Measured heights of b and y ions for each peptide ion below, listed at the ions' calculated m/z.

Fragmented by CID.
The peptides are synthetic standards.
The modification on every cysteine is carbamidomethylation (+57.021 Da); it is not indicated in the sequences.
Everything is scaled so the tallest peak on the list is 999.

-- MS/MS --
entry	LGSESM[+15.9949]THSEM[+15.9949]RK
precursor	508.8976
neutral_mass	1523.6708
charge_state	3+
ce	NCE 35
147.113,3 "y_1"
152.111,1 "y_2++"
171.113,59 "b_2"
225.628,8 "y_3++"
258.145,23 "b_3"
290.150,2 "y_4++"
303.214,2 "y_2"
333.666,28 "y_5++"
387.187,29 "b_4"
402.195,7 "y_6++"
430.184,11 "b_8++"
450.249,37 "y_3"
452.719,180 "y_7++"
473.700,21 "b_9++"
526.237,25 "y_8++"
538.222,28 "b_10++"
569.753,279 "y_9++"
579.292,11 "y_4"
621.255,8 "b_6"
634.274,164 "y_10++"
666.324,20 "y_5"
677.790,922 "y_11++"
689.790,44 "b_12++"
706.301,999 "y_12++"
722.303,1 "b_7"
859.361,3 "b_8"
904.431,3 "y_7"
1075.436,2 "b_10"

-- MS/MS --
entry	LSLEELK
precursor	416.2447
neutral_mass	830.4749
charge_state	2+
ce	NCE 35
147.113,19 "y_1"
201.123,324 "b_2"
260.197,121 "y_2"
314.207,7 "b_3"
316.187,50 "y_5++"
359.703,7 "y_6++"
389.239,37 "y_3"
443.250,19 "b_4"
518.282,166 "y_4"
572.293,55 "b_5"
631.366,999 "y_5"
685.377,17 "b_6"
718.398,362 "y_6"

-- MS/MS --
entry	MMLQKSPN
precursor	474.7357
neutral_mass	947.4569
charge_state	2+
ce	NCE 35
133.061,1 "y_1"
223.124,1 "y_4++"
230.114,132 "y_2"
263.088,413 "b_2"
287.153,4 "y_5++"
317.146,62 "y_3"
343.695,313 "y_6++"
360.183,8 "b_6++"
376.172,204 "b_3"
408.709,46 "b_7++"
409.215,134 "y_7++"
445.241,275 "y_4"
504.231,101 "b_4"
573.299,404 "y_5"
632.326,55 "b_5"
686.383,999 "y_6"
719.358,184 "b_6"
816.411,22 "b_7"
817.424,112 "y_7"

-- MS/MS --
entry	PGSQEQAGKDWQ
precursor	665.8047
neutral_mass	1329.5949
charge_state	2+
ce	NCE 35
242.114,53 "b_3"
333.156,431 "y_2"
370.172,232 "b_4"
416.701,4 "y_7++"
442.217,8 "b_9++"
448.183,156 "y_3"
481.222,196 "y_8++"
499.215,613 "b_5"
499.731,613 "b_10++"
545.252,25 "y_9++"
576.278,218 "y_4"
588.768,48 "y_10++"
592.770,668 "b_11++"
617.278,73 "y_11++"
627.273,410 "b_6"
633.299,999 "y_5"
698.310,443 "b_7"
704.336,715 "y_6"
755.332,112 "b_8"
832.395,313 "y_7"
883.427,640 "b_9"
961.437,298 "y_8"
998.454,961 "b_10"
1089.496,35 "y_9"
1176.528,119 "y_10"
1184.533,690 "b_11"
1233.549,52 "y_11"

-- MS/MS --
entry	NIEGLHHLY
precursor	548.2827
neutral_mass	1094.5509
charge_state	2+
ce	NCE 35
182.081,47 "y_1"
228.134,261 "b_2"
285.145,8 "y_4++"
295.165,97 "y_2"
332.674,1 "b_6++"
341.687,7 "y_5++"
357.177,135 "b_3"
370.198,26 "y_6++"
401.204,137 "b_7++"
414.198,80 "b_4"
432.224,155 "y_3"
434.719,183 "y_7++"
457.746,968 "b_8++"
491.261,142 "y_8++"
527.282,56 "b_5"
569.283,234 "y_4"
664.341,121 "b_6"
682.367,66 "y_5"
739.389,518 "y_6"
801.400,339 "b_7"
868.431,999 "y_7"
914.484,74 "b_8"
981.515,6 "y_8"

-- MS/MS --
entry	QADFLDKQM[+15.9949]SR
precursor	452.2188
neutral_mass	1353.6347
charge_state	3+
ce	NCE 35
131.579,1 "y_2++"
175.119,80 "y_1"
200.103,25 "b_2"
205.097,10 "y_3++"
262.151,78 "y_2"
269.126,70 "y_4++"
315.130,26 "b_3"
333.174,469 "y_5++"
390.687,999 "y_6++"
409.186,144 "y_3"
462.198,8 "b_4"
520.763,420 "y_8++"
537.245,165 "y_4"
547.253,16 "b_9++"
575.282,33 "b_5"
578.277,405 "y_9++"
590.769,50 "b_10++"
613.795,67 "y_10++"
665.340,23 "y_5"
690.309,34 "b_6"
780.367,56 "y_6"
818.404,19 "b_7"
893.451,1 "y_7"

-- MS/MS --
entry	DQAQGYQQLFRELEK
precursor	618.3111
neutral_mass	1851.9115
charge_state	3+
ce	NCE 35
195.123,1 "y_3++"
244.093,187 "b_2"
276.155,5 "y_2"
315.130,70 "b_3"
337.695,5 "y_5++"
389.239,8 "y_3"
411.229,6 "y_6++"
443.188,49 "b_4"
467.771,16 "y_7++"
500.210,9 "b_5"
518.282,6 "y_4"
531.801,35 "y_8++"
595.830,110 "y_9++"
663.273,9 "b_6"
668.326,8 "b_11++"
674.383,10 "y_5"
677.362,71 "y_10++"
705.872,769 "y_11++"
732.847,15 "b_12++"
769.902,961 "y_12++"
789.389,23 "b_13++"
791.332,11 "b_7"
805.420,999 "y_13++"
821.452,10 "y_6"
853.910,18 "b_14++"
869.450,46 "y_14++"
919.390,3 "b_8"
934.536,3 "y_7"
1032.474,2 "b_9"
1062.594,2 "y_8"
1179.543,1 "b_10"
1190.653,1 "y_9"
1335.644,1 "b_11"
1410.738,1 "y_11"
1464.687,1 "b_12"

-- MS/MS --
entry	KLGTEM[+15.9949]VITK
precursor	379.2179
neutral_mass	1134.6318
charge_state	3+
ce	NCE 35
147.113,104 "y_1"
181.126,27 "y_3++"
200.631,8 "b_4++"
230.660,100 "y_4++"
242.186,107 "b_2"
248.160,185 "y_2"
265.153,22 "b_5++"
299.208,27 "b_3"
304.178,299 "y_5++"
338.670,87 "b_6++"
361.245,999 "y_3"
368.699,49 "y_6++"
388.205,78 "b_7++"
400.255,28 "b_4"
419.223,15 "y_7++"
444.747,58 "b_8++"
447.734,83 "y_8++"
460.313,740 "y_4"
495.270,122 "b_9++"
504.276,106 "y_9++"
529.298,529 "b_5"
607.348,107 "y_5"
676.333,43 "b_6"
736.391,1 "y_6"
775.402,13 "b_7"
888.486,1 "b_8"